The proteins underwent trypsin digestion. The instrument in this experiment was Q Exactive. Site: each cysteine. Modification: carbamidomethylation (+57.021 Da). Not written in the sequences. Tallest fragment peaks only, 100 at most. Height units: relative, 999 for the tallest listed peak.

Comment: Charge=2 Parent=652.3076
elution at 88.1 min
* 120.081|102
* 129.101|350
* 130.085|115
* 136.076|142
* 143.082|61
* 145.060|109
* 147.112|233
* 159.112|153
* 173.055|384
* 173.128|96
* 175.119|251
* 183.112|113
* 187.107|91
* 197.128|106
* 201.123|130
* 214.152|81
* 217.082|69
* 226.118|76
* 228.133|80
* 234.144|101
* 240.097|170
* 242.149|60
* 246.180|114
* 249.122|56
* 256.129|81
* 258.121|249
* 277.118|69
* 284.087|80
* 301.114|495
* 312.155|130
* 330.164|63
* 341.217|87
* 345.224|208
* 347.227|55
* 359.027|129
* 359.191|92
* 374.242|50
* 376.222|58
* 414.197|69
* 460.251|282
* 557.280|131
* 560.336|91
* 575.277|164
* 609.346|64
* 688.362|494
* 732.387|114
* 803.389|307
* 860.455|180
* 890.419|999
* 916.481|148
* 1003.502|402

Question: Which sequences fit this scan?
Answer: [Carbamyl]-EQISDIDDAVR
Match probability: 90%

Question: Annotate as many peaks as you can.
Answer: 890.419 (y8) | 301.114 (b2) | 688.362 (y6) | 1003.502 (y9) | 173.055 (b1) | 803.389 (y7) | 460.251 (y4) | 175.119 (y1) | 345.224 (y3) | 575.277 (y5) | 557.280 (y10-H2O++) | 201.123 (IS internal) | 183.112 (IS-H2O internal) | 145.060 (a1) | 173.128 (IS-CO internal) | 214.152 (QI-CO internal) | 284.087 (b2-NH3) | 414.197 (b3) | 242.149 (QI internal)

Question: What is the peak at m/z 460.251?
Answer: The ion y4 gives the peak at m/z 460.251; it corresponds to the last 4 residues (DAVR), charge 1+.